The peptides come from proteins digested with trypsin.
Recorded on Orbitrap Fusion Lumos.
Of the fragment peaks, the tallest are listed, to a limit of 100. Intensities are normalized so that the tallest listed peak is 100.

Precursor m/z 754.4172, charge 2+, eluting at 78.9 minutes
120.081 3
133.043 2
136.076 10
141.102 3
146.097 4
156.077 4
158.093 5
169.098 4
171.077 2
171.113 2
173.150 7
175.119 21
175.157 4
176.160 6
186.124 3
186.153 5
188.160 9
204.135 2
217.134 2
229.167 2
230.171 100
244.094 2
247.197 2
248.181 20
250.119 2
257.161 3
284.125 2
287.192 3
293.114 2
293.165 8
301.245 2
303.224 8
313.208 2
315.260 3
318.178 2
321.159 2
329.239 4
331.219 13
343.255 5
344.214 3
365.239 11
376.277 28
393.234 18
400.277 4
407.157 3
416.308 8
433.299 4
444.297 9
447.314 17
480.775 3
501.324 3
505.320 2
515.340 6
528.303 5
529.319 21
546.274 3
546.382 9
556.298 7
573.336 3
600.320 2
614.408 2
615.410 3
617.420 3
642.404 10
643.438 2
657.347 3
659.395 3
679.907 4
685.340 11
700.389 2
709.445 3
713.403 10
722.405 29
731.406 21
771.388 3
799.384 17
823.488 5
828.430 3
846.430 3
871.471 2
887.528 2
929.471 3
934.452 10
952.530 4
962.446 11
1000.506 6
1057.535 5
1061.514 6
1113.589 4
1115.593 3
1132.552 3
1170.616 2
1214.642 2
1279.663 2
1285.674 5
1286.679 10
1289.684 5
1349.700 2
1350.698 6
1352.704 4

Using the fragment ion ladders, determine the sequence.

Precursor record: m/z 754.4172 | charge 2+ | neutral mass 1506.820 Da.

We read the y series from the C-terminus, starting from water plus a proton (19.018):
y1 376.277: +357.259 = K(+229.16)
y2 447.314: +71.037 = A
y3 546.382: +99.068 = V
y4 709.445: +163.063 = Y
y5 823.488: +114.043 = N
y6 952.530: +129.042 = E
y7 1115.593: +163.063 = Y
Last y -> MH+ (whole peptide): 392.23 = Y with the terminal +229.16

b ladder as read from the N-terminus, with a proton (1.007) as the base:
b1 393.234: +392.227 = Y with the terminal +229.16
b2 556.298: +163.064 = Y
b3 685.340: +129.042 = E
b4 799.384: +114.044 = N
b5 962.446: +163.062 = Y
b6 1061.514: +99.068 = V
b7 1132.552: +71.038 = A
What is left from the last b ion to MH+ less water: 357.26 = K(+229.16)

The sequence assigned to this spectrum is [TMT6plex]-YYENYVAK[TMT6plex], and its computed mass is 1506.812 Da.

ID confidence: 0.99
Assigned peaks: 136.076: immonium Y; 230.171: cleaved tag; 365.239: a1; 376.277: y1; 393.234: b1; 407.157: internal-YEN; 447.314: y2; 528.303: a2; 546.382: y3; 556.298: b2; 657.347: a3; 685.340: b3; 709.445: y4; 771.388: a4; 799.384: b4; 823.488: y5; 934.452: a5; 952.530: y6; 962.446: b5; 1061.514: b6; 1115.593: y7; 1132.552: b7